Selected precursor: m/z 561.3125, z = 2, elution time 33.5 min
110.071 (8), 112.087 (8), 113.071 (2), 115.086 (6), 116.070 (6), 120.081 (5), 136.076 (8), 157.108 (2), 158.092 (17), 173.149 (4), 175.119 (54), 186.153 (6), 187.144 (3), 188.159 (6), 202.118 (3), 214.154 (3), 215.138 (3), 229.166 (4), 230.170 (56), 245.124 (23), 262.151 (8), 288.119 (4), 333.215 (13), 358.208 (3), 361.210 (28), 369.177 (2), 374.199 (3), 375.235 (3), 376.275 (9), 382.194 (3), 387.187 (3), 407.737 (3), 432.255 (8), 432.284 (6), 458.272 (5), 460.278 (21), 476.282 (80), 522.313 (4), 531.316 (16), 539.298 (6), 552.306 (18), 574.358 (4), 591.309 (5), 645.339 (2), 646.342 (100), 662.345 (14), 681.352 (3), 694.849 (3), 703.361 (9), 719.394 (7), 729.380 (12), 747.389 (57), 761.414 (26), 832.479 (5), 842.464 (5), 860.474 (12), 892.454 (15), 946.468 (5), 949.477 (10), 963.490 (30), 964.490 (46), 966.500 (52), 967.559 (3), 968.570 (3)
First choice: (tmt)-MVADTISR
Certainty: confident, 99%
Elemental formula: C44[13C]4H85N12[15N]O15S; Calculated mass: 1120.6113 Da; Precursor mass error: -0.8 ppm; Intensity explained: 68%; Source protein: Villin-1 (Vil1, Q62468); Protein positions: 572-579; Observed mass: 1120.610 Da; Order not fixed by the main ion series: none
Peaks accounted for: 175.119 -> y1+, 262.151 -> y2+, 375.235 -> y3+, 476.282 -> y4+, 591.309 -> y5+, 662.345 -> y6+, 761.414 -> y7+, 361.210 -> b1+, 460.278 -> b2+, 531.316 -> b3+, 646.342 -> b4+, 747.389 -> b5+, 860.474 -> b6+, 157.108 -> y1-H2O+, 158.092 -> y1-NH3+, 245.124 -> y2-NH3+, 358.208 -> y3-NH3+, 458.272 -> y4-H2O+, 729.380 -> b5-H2O+, 842.464 -> b6-H2O+, 333.215 -> a1+, 432.284 -> a2+, 719.394 -> a5+, 832.479 -> a6+, 552.306 -> parent-H2O++, 187.144 -> internal TI-CO, 215.138 -> internal TI, 288.119 -> internal ADT, 387.187 -> internal VADT, 112.087 -> imm R-NH3, 230.170 -> intact tag

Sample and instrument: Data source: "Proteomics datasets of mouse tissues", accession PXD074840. Sample species: Mus musculus. Recorded for this sample: strain: C57BL/6N; sex: male and female mixed in TMT set. Proteolytic enzyme: trypsin. Peptides were fragmented with HCD and the spectra were recorded on Orbitrap Exploris 240.